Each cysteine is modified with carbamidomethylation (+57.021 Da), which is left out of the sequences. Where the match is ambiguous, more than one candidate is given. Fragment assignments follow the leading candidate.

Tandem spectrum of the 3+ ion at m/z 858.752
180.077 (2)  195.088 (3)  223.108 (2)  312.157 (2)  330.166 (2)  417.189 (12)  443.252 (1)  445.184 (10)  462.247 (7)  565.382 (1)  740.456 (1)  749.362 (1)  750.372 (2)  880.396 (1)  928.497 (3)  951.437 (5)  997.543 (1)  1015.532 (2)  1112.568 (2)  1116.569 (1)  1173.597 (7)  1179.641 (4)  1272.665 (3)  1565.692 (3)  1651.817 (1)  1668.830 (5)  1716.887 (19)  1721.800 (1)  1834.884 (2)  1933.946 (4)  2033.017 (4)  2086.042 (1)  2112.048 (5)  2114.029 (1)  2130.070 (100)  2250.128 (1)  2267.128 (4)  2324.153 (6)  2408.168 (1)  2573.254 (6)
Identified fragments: int GH (195.088); a2 (223.108); a4 (417.189); b4 (445.184); y3 (462.247); int PVVLR (565.382); y6 (749.362); y7 (880.396); y8 (951.437); y14 (1565.692); y15 (1721.800); y16 (1834.884); y17 (1933.946); y18 (2033.017); y19-H2O (2112.048); y19 (2130.070); y20 (2267.128); y21 (2324.153)
Call: SYGHPVVLRPVSSEDAMTADWTR, high, 99%
Modifications: none | Explained intensity: 71% | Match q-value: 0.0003 | Taxon: Streptomyces rimosus | Observed mass: 2573.234 Da

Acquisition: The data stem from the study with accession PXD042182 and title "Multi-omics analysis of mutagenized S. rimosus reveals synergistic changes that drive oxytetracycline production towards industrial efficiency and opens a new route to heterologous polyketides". The origin of the sample is Streptomyces rimosus subsp. rimosus. Recorded for this sample: material: cells. Proteins were digested with trypsin. For these measurements the instrument was Q Exactive HF. Note that fragments of known charge are reported as if singly charged.